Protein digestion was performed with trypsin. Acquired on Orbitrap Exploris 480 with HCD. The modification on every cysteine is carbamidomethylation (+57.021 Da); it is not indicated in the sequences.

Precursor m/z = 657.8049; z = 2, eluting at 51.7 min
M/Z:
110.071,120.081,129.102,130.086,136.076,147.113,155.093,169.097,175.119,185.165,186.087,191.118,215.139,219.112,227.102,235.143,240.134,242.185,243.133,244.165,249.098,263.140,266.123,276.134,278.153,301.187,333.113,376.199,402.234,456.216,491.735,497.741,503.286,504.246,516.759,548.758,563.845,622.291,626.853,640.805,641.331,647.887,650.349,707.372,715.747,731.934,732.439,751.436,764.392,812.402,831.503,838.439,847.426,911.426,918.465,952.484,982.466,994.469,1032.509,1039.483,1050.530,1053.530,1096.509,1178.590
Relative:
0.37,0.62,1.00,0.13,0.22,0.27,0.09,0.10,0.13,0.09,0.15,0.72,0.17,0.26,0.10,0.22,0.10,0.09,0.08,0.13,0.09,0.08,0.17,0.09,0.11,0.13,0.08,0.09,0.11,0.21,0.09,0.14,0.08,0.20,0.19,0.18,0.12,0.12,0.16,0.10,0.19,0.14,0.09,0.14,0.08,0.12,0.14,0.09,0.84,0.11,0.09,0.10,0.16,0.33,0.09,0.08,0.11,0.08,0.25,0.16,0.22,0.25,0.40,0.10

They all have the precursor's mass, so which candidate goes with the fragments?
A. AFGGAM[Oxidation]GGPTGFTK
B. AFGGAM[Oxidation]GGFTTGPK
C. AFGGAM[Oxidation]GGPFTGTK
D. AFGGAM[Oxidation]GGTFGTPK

Option B: AFGGAM[Oxidation]GGFTTGPK.

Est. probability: 0.90
Marked peaks: 129.102 y1-H2O | 764.392 y8 | 191.118 a2 | 120.081 imm F | 1096.509 y12 | 911.426 y9 | 147.113 y1 | 219.112 b2 | 1032.509 y12-CH4SO | 456.216 y9^2 | 516.759 y12-CH4SO^2 | 548.758 y12^2 | 847.426 y9-CH4SO | 1039.483 y11 | 186.087 internal GGA | 707.372 y7 | 301.187 y3 | 244.165 y2 | 130.086 y1-NH3 | 622.291 y13^2 | 982.466 y10 | 402.234 y4 | 276.134 b3 | 918.465 y10-CH4SO | 650.349 y6 | 491.735 y10^2 | 503.286 y5
Probable second peptide in the scan: HQSIAQFPEMK [z=2] - 266.123 b2 | 278.153 y2 | 504.246 y4 | 812.402 b7 | 1050.530 y9 | 1178.590 y10